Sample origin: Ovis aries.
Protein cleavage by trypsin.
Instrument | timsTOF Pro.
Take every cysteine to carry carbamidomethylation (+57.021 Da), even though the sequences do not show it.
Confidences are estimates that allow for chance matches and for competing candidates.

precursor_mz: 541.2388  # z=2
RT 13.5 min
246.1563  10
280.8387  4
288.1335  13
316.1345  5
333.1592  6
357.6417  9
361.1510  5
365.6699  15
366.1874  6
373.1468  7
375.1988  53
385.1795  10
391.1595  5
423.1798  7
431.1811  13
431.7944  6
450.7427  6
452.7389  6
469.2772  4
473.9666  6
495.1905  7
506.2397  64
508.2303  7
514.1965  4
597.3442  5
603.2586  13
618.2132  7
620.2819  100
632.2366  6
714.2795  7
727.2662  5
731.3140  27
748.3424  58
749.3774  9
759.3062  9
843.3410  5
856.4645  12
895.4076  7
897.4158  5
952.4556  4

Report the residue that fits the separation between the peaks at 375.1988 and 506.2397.
The difference is 131.0409, which corresponds to methionine (M), residue mass 131.0405.

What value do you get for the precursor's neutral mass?
1080.463 Da, i.e. (m/z − 1.00728) × 2.

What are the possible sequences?
* EGFQNMEAR (confident, 99%)

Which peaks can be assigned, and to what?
{"y5+": 620.2819, "y4+": 506.2397, "y6+": 748.3424, "y3+": 375.1988, "y6-NH3+": 731.3140, "y6-H2O++": 365.6699, "y5-NH3+": 603.2586, "y2+": 246.1563, "y7+": 895.4076}

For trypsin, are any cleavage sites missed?
No site was missed.

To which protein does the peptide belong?
Stress induced phosphoprotein 1 (STIP1, A0AC11ELJ4), residues 166 to 174; it is shared, with other genes numbering 2.

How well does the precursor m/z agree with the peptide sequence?
Error -2.6 ppm vs. calculated m/z 541.2402.